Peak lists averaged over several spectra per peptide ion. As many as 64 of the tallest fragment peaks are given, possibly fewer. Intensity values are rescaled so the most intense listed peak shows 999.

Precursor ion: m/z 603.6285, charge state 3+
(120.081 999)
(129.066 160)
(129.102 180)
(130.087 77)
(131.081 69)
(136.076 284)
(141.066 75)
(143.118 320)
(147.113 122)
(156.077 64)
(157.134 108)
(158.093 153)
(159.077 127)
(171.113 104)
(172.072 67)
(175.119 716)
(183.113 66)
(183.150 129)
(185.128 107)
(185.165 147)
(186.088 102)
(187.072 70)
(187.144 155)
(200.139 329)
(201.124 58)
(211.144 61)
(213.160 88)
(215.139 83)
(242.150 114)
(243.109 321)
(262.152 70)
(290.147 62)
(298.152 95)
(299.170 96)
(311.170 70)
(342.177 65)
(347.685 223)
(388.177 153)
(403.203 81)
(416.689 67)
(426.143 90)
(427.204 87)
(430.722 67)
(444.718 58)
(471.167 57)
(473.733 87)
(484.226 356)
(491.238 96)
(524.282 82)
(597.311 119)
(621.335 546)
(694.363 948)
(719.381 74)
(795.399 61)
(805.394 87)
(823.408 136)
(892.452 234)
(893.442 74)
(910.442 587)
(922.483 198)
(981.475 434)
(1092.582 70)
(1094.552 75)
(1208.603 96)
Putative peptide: AGNMNINLASEPIGHDR
ID confidence: firm
PTMs: none | Intensity explained: 55% | Bond coverage: 13 of 16 | Stretches of unproven order: A1-G2, M4-I6
Identified fragments:
129.066 → b2
131.081 → int AS-CO
141.066 → int AS-H2O
143.118 → int IG-CO
157.134 → int LA-CO
158.093 → y1-NH3
159.077 → int AS
171.113 → int IG
172.072 → int GN
175.119 → y1
183.150 → int PI-CO
185.128 → int LA
211.144 → int PI
243.109 → b3
290.147 → y2
299.170 → int NLA
342.177 → int NIN
347.685 → y6++
403.203 → y7-H2O++
427.204 → y3
471.167 → b5-NH3
484.226 → y4
491.238 → y9++
597.311 → y5
694.363 → y6
805.394 → y7-H2O
823.408 → y7
910.442 → y8
981.475 → y9
1094.552 → y10
1208.603 → y11

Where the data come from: Sample organism: Escherichia coli. Which fragmentation method? HCD.